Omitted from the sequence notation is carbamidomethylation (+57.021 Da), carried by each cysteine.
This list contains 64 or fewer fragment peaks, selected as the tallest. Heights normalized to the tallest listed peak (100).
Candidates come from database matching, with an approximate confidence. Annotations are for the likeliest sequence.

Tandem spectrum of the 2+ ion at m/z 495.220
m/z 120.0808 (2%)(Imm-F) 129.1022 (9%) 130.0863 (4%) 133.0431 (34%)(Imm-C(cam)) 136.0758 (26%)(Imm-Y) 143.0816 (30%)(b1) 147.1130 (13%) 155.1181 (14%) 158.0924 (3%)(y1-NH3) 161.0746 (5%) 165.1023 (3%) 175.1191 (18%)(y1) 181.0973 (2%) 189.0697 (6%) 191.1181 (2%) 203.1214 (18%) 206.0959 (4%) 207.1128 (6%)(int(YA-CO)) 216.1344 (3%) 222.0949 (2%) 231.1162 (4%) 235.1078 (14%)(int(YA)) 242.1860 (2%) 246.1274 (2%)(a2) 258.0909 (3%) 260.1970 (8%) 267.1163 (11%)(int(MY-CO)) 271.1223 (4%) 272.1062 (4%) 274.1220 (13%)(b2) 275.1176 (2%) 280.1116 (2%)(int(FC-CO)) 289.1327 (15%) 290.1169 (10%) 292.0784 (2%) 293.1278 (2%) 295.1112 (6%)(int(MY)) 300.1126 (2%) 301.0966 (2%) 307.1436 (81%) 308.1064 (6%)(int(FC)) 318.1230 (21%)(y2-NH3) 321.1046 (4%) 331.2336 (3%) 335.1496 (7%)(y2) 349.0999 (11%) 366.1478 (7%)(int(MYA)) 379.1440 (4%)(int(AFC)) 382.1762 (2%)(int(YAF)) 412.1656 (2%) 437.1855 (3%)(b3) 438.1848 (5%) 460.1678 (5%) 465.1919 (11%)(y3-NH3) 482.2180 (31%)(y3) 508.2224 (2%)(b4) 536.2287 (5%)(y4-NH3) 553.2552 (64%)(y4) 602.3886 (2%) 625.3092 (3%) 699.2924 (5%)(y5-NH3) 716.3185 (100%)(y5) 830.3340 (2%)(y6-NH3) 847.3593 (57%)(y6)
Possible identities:
1. [Carbamyl]-VMYAFCR: confident
Modifications: carbamylation on the N-terminus
Chemical formula: C43H64N12O11S2
Matched intensity: 65%
Protein: Drebrin-like protein (DBNL, Q9UJU6)
Position in protein: 62-68
Protein's organism: Homo sapiens
Neutral mass: 988.425 Da

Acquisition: Species sampled: Homo sapiens. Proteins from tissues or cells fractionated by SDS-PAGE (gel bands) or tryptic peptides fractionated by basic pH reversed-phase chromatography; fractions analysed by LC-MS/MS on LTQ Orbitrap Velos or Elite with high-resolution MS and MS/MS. Experimental condition: clinical group: histologically normal; time: adult; material: CD4+ T cells; extract: basic reversed-phase peptide fractionation; method: basic reversed-phase fractionation, LTQ Orbitrap Elite; fraction: 16. The sample was digested using trypsin. Fragmentation was done with HCD.